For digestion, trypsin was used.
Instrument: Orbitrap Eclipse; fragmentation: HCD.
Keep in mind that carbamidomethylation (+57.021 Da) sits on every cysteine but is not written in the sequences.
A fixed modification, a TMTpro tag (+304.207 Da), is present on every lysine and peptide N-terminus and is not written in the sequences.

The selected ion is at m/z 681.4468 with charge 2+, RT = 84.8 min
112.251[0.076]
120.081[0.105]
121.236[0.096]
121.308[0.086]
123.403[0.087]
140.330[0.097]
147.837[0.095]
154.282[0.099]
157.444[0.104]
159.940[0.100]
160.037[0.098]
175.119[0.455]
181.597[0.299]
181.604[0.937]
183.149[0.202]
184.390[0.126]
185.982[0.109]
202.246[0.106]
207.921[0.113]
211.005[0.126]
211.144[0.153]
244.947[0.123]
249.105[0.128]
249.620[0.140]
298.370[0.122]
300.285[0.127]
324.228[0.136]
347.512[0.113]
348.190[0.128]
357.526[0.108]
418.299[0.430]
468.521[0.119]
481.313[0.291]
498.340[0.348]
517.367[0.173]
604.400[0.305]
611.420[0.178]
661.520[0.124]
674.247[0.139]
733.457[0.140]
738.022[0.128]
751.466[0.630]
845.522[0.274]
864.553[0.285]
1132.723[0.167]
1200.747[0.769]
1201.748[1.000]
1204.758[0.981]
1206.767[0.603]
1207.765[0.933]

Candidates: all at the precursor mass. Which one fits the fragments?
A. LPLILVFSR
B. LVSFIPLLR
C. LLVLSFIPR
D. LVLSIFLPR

B

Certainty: 99%
Fragment assignments:
mz,ion
751.466,b4
175.119,y1
418.299,b1
498.340,y4
604.400,b3
481.313,y4-NH3
864.553,b5
845.522,y7
611.420,y5
517.367,b2
733.457,b4-H2O
324.228,int(IPL)
348.190,int(SFI)
120.081,imm F